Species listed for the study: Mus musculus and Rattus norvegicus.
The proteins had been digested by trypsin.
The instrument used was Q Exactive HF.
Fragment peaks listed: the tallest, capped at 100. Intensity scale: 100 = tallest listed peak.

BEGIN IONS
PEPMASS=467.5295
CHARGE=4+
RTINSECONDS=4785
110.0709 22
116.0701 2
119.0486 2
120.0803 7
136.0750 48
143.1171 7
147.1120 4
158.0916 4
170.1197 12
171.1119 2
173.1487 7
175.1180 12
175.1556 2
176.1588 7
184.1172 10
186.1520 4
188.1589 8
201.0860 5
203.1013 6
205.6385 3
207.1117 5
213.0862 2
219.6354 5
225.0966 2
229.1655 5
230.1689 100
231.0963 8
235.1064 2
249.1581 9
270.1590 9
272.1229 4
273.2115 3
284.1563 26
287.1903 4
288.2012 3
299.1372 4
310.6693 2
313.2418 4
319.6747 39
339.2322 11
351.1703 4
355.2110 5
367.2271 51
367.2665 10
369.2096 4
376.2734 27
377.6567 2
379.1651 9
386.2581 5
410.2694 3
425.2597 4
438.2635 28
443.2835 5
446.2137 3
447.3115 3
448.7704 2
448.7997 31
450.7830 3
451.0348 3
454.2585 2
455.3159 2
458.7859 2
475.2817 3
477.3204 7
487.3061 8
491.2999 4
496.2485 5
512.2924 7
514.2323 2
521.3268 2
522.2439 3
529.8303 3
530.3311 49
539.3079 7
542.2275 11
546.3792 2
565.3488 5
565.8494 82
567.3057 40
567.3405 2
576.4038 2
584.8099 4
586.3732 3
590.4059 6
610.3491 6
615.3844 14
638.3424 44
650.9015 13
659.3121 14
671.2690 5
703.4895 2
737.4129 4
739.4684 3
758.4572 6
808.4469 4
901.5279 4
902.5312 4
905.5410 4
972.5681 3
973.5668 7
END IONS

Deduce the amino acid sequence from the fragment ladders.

Neutral mass 1866.089 Da (precursor m/z 467.5295, 4+).

b series read N-terminus first; origin at a proton (1.007):
b1 367.2271: +366.2198 = H with the terminal +229.16
b2 438.2635: +71.0364 = A
b3 567.3057: +129.0422 = E
b4 638.3424: +71.0367 = A
b5 737.4129: +99.0705 = V
b6 808.4469: +71.0340 = A
Step from the final b ion to the whole peptide (MH+ - H2O): 1040.64 = a gap of unknown composition

Result: (tmt)-HAEAVA<1040.64>, incomplete where a mass is shown.

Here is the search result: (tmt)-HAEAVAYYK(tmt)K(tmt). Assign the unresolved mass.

- YYK(tmt)K(tmt): calculated 1040.642, observed 1040.64
Whole peptide: calculated 1866.097 Da, measured 1866.089.

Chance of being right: 99%
Explained peaks: 110.07: Imm-H; 136.08: Imm-Y; 143.12: int(AV-28); 171.11: int(AV); 184.12: b1(2+); 201.09: int(AE); 207.11: int(AY-28); 219.64: b2(2+); 230.17: cleaved tag; 235.11: int(AY); 272.12: int(AEA); 284.16: b3(2+); 310.67: b4-18(2+); 319.67: b4(2+); 339.23: a1; 367.23: b1; 367.27: y2(2+); 369.21: b5(2+); 376.27: y1; 410.27: a2; 438.26: b2; 448.80: y3(2+); 521.33: int(YK(tmt)); 530.33: y4(2+); 539.31: a3; 565.85: y5(2+); 567.31: b3; 610.35: a4; 615.38: y6(2+); 638.34: b4; 650.90: y7(2+); 737.41: b5; 808.45: b6